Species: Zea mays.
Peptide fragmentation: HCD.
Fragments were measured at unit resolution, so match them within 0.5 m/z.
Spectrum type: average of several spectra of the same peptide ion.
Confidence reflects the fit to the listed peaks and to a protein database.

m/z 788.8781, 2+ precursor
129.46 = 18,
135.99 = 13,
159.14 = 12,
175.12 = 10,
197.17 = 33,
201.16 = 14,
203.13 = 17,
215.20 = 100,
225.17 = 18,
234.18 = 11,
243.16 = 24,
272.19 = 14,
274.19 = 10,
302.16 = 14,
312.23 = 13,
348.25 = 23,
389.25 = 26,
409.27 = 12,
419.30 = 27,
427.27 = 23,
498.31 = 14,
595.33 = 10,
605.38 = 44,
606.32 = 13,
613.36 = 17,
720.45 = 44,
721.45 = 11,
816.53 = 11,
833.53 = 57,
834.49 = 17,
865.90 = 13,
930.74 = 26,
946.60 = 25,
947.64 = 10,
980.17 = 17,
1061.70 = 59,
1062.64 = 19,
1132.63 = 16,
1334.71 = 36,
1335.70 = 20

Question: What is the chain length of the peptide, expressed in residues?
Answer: It has 14 residues.

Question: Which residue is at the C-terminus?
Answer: Lysine (K).

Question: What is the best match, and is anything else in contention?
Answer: EISDADILDWANSK [very high]

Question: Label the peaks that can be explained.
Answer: a2+ = 215.20, y9+ = 1061.70, y7+ = 833.53, y6+ = 720.45, y5+ = 605.38, y12+ = 1334.71, y4+ = 419.30, y8+ = 946.60, b2+ = 243.16, b4-H2O+ = 427.27, y3+ = 348.25, y12+ 13C = 1335.70, y9+ 13C = 1062.64, b2-H2O+ = 225.17, b6-H2O+ = 613.36, y7+ 13C = 834.49, y10+ = 1132.63, b5-H2O+ = 498.31, a3+ = 302.16, b3-H2O+ = 312.23, y5+ 13C = 606.32, Imm-W = 159.14, y7-NH3+ = 816.53, y2+ = 234.18, y6+ 13C = 721.45, y8+ 13C = 947.64

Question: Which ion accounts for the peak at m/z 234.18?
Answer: The ion y2+ gives the peak at m/z 234.18; it corresponds to the last 2 residues (SK), charge 1+.